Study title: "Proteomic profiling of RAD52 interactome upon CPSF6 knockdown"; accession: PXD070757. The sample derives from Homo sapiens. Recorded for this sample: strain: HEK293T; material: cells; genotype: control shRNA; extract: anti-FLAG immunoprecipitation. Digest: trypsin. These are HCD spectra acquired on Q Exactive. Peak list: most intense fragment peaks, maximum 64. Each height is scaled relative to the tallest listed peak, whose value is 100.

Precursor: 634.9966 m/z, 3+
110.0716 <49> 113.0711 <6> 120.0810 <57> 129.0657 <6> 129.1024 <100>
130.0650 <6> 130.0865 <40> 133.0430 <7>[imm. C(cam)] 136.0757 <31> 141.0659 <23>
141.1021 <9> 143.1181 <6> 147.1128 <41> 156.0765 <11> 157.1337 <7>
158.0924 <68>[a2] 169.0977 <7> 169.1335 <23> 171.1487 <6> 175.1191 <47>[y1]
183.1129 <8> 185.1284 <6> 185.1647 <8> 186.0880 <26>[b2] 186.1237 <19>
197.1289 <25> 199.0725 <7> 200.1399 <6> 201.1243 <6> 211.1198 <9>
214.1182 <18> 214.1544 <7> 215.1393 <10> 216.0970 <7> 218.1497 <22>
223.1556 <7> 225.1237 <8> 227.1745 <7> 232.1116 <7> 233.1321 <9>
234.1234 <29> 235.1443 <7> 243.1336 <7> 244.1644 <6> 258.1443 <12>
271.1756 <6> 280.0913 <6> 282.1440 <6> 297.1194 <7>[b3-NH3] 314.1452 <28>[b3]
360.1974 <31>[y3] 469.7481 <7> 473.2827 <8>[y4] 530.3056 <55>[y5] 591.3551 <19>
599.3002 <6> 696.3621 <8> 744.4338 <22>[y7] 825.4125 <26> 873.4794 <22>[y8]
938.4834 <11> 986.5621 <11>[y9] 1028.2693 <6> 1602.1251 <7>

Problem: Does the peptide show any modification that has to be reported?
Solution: Yes. Modification list: carbamidomethylation on C6.

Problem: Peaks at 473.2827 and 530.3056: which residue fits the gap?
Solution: It works out to 57.0229, which fits glycine (G) (residue mass 57.0215).

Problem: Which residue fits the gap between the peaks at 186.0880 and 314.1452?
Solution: Delta = 128.0572; match: glutamine (Q) (residue mass 128.0586).

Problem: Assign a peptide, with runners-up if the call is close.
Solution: NAQLDC(+57.02)SKLETLGIGQR, firm

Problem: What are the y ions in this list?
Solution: y1, y3, y4, y5, y7, y8 and y9.

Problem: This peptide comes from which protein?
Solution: Methionine adenosyltransferase 2 subunit beta (MAT2B, Q9NZL9), residues 292 to 308.

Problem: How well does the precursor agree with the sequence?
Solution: The expected m/z is 634.9949, making the error +2.7 ppm.